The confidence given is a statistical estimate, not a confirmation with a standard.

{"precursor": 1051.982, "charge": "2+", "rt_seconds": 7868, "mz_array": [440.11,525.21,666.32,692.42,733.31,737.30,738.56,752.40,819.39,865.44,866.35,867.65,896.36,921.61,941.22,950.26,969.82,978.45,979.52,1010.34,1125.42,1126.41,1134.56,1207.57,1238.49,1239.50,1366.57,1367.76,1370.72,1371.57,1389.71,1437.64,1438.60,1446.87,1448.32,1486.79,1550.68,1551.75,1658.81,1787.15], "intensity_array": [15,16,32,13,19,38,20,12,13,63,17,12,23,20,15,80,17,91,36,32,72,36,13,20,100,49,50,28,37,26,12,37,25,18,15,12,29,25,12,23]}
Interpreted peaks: 440.11 is b3 | 525.21 is a4 | 666.32 is b5 | 733.31 is y7 | 737.30 is b6 | 865.44 is b7 | 866.35 is b7 isotope | 896.36 is y8 | 978.45 is b8 | 979.52 is b8 isotope | 1010.34 is y9 | 1125.42 is y10 | 1126.41 is y10 isotope | 1207.57 is b10 | 1238.49 is y11 | 1239.50 is y11 isotope | 1366.57 is y12 | 1367.76 is y12 isotope | 1370.72 is b11 | 1371.57 is b11 isotope | 1437.64 is y13 | 1438.60 is y13 isotope | 1550.68 is y14 | 1551.75 is y14 isotope
Candidate: YEFILAQIDNYDGDQLGE, probability 99%
Formula: C94H135N21O34
Calculated monoisotopic mass: 2101.9480 Da
Intensity explained: 75%
Cleavages seen: 9 of 17
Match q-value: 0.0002
Observed mass: 2101.949 Da
Order taken from the database: Y1-F3, D12-E18

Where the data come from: Taxonomy: Schizosaccharomyces pombe OY26. Sample details: strain: oy26; material: whole cell lysate; extract: in-gel digest with GluC. Cleaved with Glu-C. MS2 spectra: CID, acquired on LTQ Orbitrap Elite. Expect fragment mass errors of up to 0.5 m/z.